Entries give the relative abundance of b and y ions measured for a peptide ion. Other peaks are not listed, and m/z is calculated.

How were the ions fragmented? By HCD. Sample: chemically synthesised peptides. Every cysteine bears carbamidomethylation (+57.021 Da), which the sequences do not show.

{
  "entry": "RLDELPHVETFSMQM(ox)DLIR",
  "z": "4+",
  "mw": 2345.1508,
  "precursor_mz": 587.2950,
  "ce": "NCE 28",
  "ms2": [[175.119,23,"y1"],[288.203,16,"y2"],[332.178,4,"y5^2"],[385.219,3,"b3"],[396.208,11,"y6^2"],[401.287,15,"y3"],[431.233,23,"b7^2"],[461.728,3,"y7^2"],[475.577,3,"b12^3"],[480.767,16,"b8^2"],[516.314,53,"y4"],[545.288,32,"b9^2"],[595.812,47,"b10^2"],[610.955,9,"b15^3"],[627.346,12,"b5"],[663.349,68,"y5"],[669.346,28,"b11^2"],[712.862,100,"b12^2"],[778.382,12,"b13^2"],[791.408,39,"y6"],[842.412,19,"b14^2"],[861.458,3,"b7"]]
}

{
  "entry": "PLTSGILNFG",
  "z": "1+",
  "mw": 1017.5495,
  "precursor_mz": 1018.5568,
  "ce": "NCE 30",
  "ms2": [[211.144,33,"b2"],[223.108,7,"y2"],[312.192,53,"b3"],[337.151,7,"y3"],[399.224,13,"b4"],[450.235,6,"y4"],[456.245,88,"b5"],[569.329,100,"b6"],[620.340,2,"y6"],[682.413,41,"b7"],[707.372,2,"y7"],[796.456,26,"b8"],[808.420,3,"y8"],[943.525,17,"b9"]]
}

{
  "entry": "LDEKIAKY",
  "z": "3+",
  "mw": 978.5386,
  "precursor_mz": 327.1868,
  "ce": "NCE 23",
  "ms2": [[182.081,14,"y1"],[229.118,4,"b2"],[310.176,6,"y2"],[311.700,4,"y5^2"],[376.221,15,"y6^2"],[381.213,11,"y3"],[433.735,100,"y7^2"],[486.256,7,"b4"],[494.297,9,"y4"],[622.392,7,"y5"]]
}

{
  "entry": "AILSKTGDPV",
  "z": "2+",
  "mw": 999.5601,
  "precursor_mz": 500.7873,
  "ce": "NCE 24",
  "ms2": [[185.128,48,"b2"],[215.139,18,"y2"],[298.213,8,"b3"],[385.245,2,"b4"],[408.727,18,"y8^2"],[442.248,2,"b9^2"],[465.269,3,"y9^2"],[488.235,2,"y5"],[616.330,7,"y6"],[703.362,40,"y7"],[786.436,15,"b8"],[816.446,100,"y8"]]
}

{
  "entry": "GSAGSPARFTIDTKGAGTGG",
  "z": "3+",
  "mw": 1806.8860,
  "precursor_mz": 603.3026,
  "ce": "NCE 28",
  "ms2": [[133.061,8,"y2"],[145.061,16,"b2"],[216.098,7,"b3"],[234.108,2,"y3"],[273.119,5,"b4"],[360.151,7,"b5"],[419.188,5,"y6"],[438.725,1,"y10^2"],[466.733,2,"b10^2"],[547.283,7,"y7"],[631.312,2,"b13^2"],[640.833,2,"y13^2"],[648.331,14,"y8"],[676.352,4,"y14^2"],[684.342,3,"b8"],[724.878,100,"y15^2"],[759.389,5,"b16^2"],[763.358,17,"y9"],[768.394,27,"y16^2"],[787.900,16,"b17^2"],[796.905,73,"y17^2"],[832.424,38,"y18^2"],[838.424,1,"b18^2"],[876.442,6,"y10"],[932.458,3,"b10"]]
}

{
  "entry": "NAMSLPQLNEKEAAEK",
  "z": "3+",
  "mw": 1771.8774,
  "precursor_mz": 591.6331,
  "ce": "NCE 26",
  "ms2": [[147.113,2,"y1"],[186.087,21,"b2"],[276.155,2,"y2"],[317.128,12,"b3"],[404.160,2,"b4"],[418.230,1,"y4"],[547.272,1,"y5"],[628.828,100,"y11^2"],[675.367,2,"y6"],[685.370,18,"y12^2"],[728.886,62,"y13^2"],[794.406,80,"y14^2"],[804.410,1,"y7"],[829.925,8,"y15^2"],[918.453,4,"y8"],[1031.537,3,"y9"],[1256.648,6,"y11"]]
}

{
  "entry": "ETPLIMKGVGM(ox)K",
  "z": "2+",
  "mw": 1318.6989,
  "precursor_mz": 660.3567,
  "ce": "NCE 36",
  "ms2": [[147.113,32,"y1"],[231.098,18,"b2"],[294.148,9,"y2"],[328.150,3,"b3"],[351.170,30,"y3"],[440.243,23,"y8^2"],[441.234,14,"b4"],[450.238,3,"y4"],[496.785,24,"y9^2"],[507.260,64,"y5"],[545.312,79,"y10^2"],[554.318,3,"b5"],[595.835,3,"y11^2"],[635.354,50,"y6"],[766.395,100,"y7"],[879.479,92,"y8"],[992.563,21,"y9"],[1089.616,34,"y10"]]
}

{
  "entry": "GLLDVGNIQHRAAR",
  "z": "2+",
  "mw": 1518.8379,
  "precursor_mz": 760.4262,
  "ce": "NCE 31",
  "ms2": [[171.113,4,"b2"],[175.119,14,"y1"],[246.156,2,"y2"],[284.197,3,"b3"],[317.193,4,"y3"],[399.224,5,"b4"],[473.294,1,"y4"],[498.292,1,"b5"],[511.784,5,"y9^2"],[561.318,100,"y10^2"],[618.831,5,"y11^2"],[669.357,2,"b7"],[673.370,2,"b13^2"],[675.373,4,"y12^2"],[738.412,3,"y6"],[965.539,2,"y8"],[1022.560,3,"y9"],[1047.558,1,"b10"],[1203.659,2,"b11"],[1345.734,6,"b13"]]
}